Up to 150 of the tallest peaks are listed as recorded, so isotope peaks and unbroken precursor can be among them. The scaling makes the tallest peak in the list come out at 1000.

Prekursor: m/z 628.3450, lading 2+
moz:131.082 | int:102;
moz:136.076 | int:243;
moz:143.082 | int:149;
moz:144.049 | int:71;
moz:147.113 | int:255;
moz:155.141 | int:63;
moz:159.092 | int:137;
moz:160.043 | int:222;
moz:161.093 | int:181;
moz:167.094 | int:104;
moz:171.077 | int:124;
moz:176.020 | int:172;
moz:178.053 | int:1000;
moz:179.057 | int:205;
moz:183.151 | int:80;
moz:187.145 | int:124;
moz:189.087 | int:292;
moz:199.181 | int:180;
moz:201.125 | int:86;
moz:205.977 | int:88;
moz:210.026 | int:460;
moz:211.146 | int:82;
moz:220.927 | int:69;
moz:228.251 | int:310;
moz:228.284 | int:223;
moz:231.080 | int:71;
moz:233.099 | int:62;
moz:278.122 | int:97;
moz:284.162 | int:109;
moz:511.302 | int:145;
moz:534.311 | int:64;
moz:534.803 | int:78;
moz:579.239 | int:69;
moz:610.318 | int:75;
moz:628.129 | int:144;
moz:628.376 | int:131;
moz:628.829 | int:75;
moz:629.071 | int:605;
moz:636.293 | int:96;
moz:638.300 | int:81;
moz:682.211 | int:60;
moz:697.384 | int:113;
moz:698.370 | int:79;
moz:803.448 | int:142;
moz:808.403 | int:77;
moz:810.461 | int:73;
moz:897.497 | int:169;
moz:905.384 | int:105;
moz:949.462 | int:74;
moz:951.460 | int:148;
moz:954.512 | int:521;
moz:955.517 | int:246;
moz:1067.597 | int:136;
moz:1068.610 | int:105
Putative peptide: STLGSIWH(+57.02)GLK (prob. 70%)
Neutral mass: 1254.675 Da
Annotation: 147.113 = y1; 511.302 = y4; 697.384 = y5; 810.461 = y6; 897.497 = y7; 954.512 = y8; 1067.597 = y9; 534.311 = y9(2+); 189.087 = b2; 171.077 = b2-18; 284.162 = b3-18; 161.093 = a2; 159.092 = W immonium; 955.517 = y8+i

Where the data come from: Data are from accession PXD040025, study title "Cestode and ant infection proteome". Source organism: Temnothorax nylanderi. Proteolysis was carried out with trypsin. Acquisition details: instrument Q Exactive HF, fragmentation HCD.